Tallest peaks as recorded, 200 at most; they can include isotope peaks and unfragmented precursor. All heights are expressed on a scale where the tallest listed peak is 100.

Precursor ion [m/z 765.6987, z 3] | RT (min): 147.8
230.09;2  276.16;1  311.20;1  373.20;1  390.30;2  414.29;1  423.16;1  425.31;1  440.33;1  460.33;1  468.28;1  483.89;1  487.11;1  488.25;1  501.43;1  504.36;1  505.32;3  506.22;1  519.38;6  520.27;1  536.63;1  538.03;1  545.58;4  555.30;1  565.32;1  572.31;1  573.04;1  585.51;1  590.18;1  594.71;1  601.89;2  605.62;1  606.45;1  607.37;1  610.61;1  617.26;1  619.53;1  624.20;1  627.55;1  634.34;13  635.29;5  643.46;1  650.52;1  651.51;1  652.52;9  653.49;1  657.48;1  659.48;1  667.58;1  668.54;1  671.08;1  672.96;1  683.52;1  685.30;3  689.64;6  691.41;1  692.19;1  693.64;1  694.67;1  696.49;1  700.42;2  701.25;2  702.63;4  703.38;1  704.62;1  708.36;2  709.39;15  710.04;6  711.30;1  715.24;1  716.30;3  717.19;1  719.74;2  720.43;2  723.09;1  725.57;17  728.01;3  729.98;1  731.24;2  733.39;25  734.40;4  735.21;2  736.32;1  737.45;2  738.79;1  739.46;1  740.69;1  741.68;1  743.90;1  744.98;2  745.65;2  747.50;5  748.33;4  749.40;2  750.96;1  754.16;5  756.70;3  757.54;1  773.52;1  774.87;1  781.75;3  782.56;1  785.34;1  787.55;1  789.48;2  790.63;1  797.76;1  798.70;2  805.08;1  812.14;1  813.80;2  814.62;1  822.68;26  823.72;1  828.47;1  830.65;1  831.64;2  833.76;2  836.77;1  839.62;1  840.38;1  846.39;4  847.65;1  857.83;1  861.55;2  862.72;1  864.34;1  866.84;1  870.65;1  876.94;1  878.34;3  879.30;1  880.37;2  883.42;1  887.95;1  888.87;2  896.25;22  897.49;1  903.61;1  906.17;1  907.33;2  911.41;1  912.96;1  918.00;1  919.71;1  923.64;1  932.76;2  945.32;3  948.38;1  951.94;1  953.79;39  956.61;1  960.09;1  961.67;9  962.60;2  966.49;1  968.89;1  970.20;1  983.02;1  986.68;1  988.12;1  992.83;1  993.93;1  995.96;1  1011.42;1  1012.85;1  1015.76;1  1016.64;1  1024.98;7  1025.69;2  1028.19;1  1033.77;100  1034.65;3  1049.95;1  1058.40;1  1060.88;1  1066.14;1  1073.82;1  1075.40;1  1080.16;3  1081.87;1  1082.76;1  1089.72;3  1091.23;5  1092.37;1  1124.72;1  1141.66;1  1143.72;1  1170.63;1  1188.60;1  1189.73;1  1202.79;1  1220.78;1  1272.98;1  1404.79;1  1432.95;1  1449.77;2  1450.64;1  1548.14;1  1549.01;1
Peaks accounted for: {"519.38": "y4", "634.34": "y5", "733.39": "y6", "846.39": "y7", "961.67": "y8", "1089.72": "y9", "545.58": "y9²⁺", "652.52": "y11²⁺", "709.39": "y12²⁺", "896.25": "y15²⁺", "1033.77": "y17²⁺", "689.64": "y17³⁺", "1091.23": "y18²⁺", "728.01": "y18³⁺", "505.32": "b4", "878.34": "b7", "1449.77": "b12", "725.57": "b12²⁺", "888.87": "b15²⁺", "700.42": "y12-H2O²⁺", "737.45": "a6", "822.68": "y14²⁺ or b14-H2O²⁺", "953.79": "y16²⁺ or b16²⁺", "506.22": "b4 isotope", "520.27": "y4 isotope", "635.29": "y5 isotope", "734.40": "y6 isotope", "879.30": "b7 isotope", "962.60": "y8 isotope", "1450.64": "b12 isotope"}
Proposed sequence: (cam)-GDC(cam)DFLLNTLKDIVDENEK
ID confidence: low, 60%
Lower-ranked matches: GD(cam)C(cam)DFLLNTLKDIVDENEK (very low, 15%); none of these (very low, 25%)

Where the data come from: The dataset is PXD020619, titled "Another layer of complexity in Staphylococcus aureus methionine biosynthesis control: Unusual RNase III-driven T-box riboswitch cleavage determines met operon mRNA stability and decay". Organism of origin: Staphylococcus aureus subsp. aureus str. Newman. Conditions of this sample: strain: Newman; material: cells; medium: chemically defined medium without methionine; treatment: methionine addition after methionine deprivation; dose: 10 mM methionine; time: 240 min after methionine addition; method: Orbitrap Elite, label-free. Digestion enzyme: trypsin. Precursors were fragmented using CID. Fragment tolerance: 0.5 m/z.